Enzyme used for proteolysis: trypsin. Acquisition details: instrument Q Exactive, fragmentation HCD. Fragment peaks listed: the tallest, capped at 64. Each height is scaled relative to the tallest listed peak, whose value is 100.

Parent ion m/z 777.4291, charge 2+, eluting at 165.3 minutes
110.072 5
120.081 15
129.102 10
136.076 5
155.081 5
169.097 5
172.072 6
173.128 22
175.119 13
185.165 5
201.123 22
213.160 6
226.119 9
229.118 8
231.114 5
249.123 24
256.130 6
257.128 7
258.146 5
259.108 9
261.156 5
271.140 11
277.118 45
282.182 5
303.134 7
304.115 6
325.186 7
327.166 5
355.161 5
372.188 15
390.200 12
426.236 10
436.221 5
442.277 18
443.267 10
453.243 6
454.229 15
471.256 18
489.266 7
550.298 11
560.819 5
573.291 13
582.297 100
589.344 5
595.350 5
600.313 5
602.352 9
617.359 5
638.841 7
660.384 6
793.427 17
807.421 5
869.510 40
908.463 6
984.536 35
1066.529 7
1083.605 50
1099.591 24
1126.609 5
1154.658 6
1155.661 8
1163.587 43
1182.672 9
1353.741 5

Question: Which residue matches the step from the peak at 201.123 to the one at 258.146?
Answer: The gap is 57.023, which matches glycine (G), residue mass 57.021.

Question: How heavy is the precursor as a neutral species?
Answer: 1552.844 Da = 2 × (m/z − 1.00728).

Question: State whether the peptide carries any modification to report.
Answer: No modifications to list.

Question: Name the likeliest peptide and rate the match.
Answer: SLGNVVDPAVLVEGGK (prob. 95%)

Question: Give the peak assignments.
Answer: 261.156 (y3), 390.200 (y4), 489.266 (y5), 602.352 (y6), 869.510 (y9), 984.536 (y10), 1083.605 (y11), 1182.672 (y12), 1353.741 (y14), 201.123 (b2), 258.146 (b3), 372.188 (b4), 471.256 (b5), 129.102 (y1-H2O), 355.161 (b4-NH3), 453.243 (b5-H2O), 454.229 (b5-NH3), 173.128 (a2), 443.267 (a5), 271.140 (GNV internal)

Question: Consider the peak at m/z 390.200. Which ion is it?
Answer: Peak m/z 390.200 -> y4: the last 4 residues (EGGK), charge 1+.

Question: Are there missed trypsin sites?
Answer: There are none.

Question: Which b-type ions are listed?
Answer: b2, b3, b4 and b5.